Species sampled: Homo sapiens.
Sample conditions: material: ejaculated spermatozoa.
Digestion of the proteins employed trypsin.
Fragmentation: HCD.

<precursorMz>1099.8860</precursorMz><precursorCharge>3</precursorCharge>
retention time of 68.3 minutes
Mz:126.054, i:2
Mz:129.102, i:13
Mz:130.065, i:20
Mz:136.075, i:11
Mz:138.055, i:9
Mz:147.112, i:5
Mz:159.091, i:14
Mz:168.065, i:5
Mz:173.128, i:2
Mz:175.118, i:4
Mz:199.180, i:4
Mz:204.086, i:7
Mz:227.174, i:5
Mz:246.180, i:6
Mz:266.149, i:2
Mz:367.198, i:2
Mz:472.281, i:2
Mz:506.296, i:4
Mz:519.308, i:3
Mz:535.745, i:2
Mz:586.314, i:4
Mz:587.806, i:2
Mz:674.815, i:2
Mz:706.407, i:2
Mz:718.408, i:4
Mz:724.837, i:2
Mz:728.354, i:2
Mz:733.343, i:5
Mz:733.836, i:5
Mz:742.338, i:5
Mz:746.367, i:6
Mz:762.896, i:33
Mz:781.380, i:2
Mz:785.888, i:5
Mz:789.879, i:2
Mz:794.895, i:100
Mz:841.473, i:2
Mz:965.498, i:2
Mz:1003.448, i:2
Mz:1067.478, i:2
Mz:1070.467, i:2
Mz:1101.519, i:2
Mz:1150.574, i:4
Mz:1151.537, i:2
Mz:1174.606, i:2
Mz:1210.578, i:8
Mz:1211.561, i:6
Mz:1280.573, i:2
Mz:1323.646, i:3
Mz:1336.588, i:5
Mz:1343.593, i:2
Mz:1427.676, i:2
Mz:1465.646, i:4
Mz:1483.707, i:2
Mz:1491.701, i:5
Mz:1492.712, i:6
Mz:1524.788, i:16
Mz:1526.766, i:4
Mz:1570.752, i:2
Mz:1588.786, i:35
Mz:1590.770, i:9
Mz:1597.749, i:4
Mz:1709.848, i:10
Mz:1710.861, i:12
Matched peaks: y1+ = 147.11; y2+ = 246.18; y3++ = 173.13; y5+ = 519.31; y7+ = 718.41; y12+ = 1323.65; y14++ = 746.37; y15+ = 1588.79; y15++ = 794.90; b4+ = 506.30; b6+ = 706.41; b10+ = 1210.58; b12+ = 1483.71; b12++ = 742.34; b14+ = 1709.85; y1-H2O+ = 129.10; y15-CH4SO+ = 1524.79; y15-H2O+ = 1570.75; y15-CH4SO++ = 762.90; y15-H2O++ = 785.89; y21-H2O++ = 1150.57; b12-H2O++ = 733.34; b12-NH3++ = 733.84; b13-H2O++ = 789.88; internal-LL-CO = 199.18; internal-LL = 227.17; internal-PPA = 266.15; internal-PPAT = 367.20; immonium Y = 136.08; immonium W = 159.09; b14+ isotope = 1710.86
Possible peptides:
1) KTLYSLNC[+57.0215]TEWSLLPPATEEM[+15.9949]VAQSSVVK	90%
Formula: C145H233N35O48S2
Calculated monoisotopic mass: 3296.6309 Da
Mass error: +1.6 ppm
Protein match: Radial spoke head protein 9 homolog (RSPH9, Q9H1X1)